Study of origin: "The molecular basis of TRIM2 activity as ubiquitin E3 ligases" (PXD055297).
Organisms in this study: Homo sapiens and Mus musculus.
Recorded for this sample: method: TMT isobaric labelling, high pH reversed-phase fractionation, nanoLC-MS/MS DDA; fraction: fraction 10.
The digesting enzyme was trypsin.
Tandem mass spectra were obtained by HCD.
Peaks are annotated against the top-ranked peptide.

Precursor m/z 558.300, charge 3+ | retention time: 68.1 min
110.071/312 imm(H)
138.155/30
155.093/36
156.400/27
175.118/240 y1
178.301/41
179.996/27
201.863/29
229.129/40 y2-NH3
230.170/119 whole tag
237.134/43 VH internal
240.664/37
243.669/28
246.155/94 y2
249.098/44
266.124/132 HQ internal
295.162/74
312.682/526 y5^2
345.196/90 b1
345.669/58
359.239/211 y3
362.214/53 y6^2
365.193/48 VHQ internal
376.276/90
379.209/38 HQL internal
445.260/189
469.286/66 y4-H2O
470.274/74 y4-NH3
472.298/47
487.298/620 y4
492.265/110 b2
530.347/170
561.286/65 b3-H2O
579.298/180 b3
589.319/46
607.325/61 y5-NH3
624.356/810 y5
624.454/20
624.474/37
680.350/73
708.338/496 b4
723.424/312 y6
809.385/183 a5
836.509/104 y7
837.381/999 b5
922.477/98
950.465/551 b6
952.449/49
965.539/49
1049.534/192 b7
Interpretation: [TMT6plex]-DFSEELVHQLAR
Confidence in the match: 99%
PTMs: a TMT 6/10/11-plex tag on the N-terminus; Formula: C71[13C]4H118N19[15N]O23; Theoretical neutral mass: 1671.8783 Da; Backbone bonds with an ion: 11 of 11; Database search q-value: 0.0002; Source protein: Fasciculation and elongation protein zeta-1 (Fez1, Q8K0X8); Taxon: Mus musculus; Observed mass: 1671.878 Da